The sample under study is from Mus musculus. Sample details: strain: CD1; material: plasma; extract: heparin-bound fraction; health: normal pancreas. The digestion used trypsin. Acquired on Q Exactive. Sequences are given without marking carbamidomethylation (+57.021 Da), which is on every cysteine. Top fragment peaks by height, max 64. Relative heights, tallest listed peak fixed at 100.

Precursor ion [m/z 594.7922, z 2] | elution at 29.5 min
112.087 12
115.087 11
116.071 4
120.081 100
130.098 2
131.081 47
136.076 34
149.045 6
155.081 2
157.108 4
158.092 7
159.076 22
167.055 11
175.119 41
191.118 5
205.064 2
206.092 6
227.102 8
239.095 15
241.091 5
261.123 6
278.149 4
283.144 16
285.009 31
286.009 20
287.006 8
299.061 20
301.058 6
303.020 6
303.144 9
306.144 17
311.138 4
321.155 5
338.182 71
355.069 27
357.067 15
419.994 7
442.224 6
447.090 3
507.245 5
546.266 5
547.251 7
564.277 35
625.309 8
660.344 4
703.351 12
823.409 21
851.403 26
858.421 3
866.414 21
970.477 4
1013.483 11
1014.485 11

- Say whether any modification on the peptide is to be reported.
  No reportable modification.

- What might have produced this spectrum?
    SAFYRPEYR | very high, 99%

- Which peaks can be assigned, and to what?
  112.087 R-NH3 immonium | 120.081 F immonium | 131.081 a(2)+ | 136.076 Y immonium | 157.108 y(1)-H2O+ | 158.092 y(1)-NH3+ | 159.076 b(2)+ | 175.119 y(1)+ | 227.102 int. PE | 278.149 a(3)+ | 283.144 int. FY-CO | 306.144 b(3)+ | 311.138 int. FY | 321.155 y(2)-NH3+ | 338.182 y(2)+ | 442.224 y(6)++ | 507.245 y(7)-NH3++ | 546.266 y(4)-H2O+ | 547.251 y(4)-NH3+ | 564.277 y(4)+ | 625.309 b(5)+ | 703.351 y(5)-NH3+ | 823.409 a(7)+ | 851.403 b(7)+ | 866.414 y(6)-NH3+ | 1013.483 y(7)-NH3+ | 1014.485 y(7)-NH3+ iso1

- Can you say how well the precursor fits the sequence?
  -2.1 ppm, based on a calculated m/z of 594.7935.